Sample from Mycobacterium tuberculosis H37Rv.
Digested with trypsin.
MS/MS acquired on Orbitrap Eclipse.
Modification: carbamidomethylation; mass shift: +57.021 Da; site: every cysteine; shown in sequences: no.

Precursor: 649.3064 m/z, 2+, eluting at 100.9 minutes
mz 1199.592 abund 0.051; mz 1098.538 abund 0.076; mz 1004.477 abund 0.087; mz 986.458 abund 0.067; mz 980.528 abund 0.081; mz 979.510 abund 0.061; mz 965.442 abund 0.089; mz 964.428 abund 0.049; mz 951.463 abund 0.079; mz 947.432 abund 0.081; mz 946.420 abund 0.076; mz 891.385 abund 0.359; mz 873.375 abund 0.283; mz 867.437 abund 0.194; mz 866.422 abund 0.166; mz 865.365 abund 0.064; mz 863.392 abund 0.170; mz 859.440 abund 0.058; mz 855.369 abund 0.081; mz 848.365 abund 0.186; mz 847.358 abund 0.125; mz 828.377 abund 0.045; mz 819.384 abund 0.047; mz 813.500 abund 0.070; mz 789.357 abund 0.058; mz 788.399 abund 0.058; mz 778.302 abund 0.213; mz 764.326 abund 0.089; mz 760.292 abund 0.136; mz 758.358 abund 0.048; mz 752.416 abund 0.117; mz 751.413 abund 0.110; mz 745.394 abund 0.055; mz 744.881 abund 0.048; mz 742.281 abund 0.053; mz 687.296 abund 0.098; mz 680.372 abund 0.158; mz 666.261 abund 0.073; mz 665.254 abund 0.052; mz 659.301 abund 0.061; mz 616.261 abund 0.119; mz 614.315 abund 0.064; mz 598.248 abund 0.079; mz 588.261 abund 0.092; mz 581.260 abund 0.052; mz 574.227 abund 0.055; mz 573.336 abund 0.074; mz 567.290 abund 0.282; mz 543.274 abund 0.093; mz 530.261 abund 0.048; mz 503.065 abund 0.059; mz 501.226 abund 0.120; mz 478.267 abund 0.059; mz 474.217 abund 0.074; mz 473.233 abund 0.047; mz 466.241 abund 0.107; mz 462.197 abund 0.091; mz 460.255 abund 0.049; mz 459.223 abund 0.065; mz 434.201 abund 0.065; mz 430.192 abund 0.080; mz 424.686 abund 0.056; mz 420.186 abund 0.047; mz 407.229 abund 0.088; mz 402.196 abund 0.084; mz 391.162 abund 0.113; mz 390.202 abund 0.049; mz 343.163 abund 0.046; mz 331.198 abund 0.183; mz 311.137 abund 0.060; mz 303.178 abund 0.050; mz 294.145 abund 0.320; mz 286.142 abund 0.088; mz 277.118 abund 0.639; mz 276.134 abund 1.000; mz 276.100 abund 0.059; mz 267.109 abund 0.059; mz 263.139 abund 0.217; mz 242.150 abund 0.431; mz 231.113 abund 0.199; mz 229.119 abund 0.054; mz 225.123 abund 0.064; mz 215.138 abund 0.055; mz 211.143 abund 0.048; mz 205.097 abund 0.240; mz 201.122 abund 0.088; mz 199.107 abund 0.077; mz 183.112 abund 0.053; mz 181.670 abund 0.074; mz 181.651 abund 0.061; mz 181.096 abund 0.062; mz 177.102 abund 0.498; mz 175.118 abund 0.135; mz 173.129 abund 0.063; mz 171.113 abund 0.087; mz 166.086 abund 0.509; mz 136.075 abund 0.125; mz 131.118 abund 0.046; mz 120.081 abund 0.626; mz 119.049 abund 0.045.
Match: GFADAGSDGIIQF (99%)
Formula: C58H84N14O20
Precursor error: -0.3 ppm
Bond coverage: 8 of 12
From protein: Fructose-bisphosphate aldolase (fba, P9WQA3)
Protein positions: 40-52
Protein's organism: Mycobacterium tuberculosis
Neutral mass: 1296.598 Da
Fragment matches:
immonium F	120.081
y1	166.086
GI internal	171.113
a2	177.102
b2	205.097
IQ internal	242.150
b3	276.134
y2-NH3	277.118
DGI internal	286.142
y2	294.145
y3-NH3	390.202
b4	391.162
y3	407.229
a5	434.201
b5	462.197
b9-H2O	760.292
b9	778.302
y8-NH3	819.384
a10	863.392
b10-H2O	873.375
b10	891.385
b11-H2O	986.458
b11	1004.477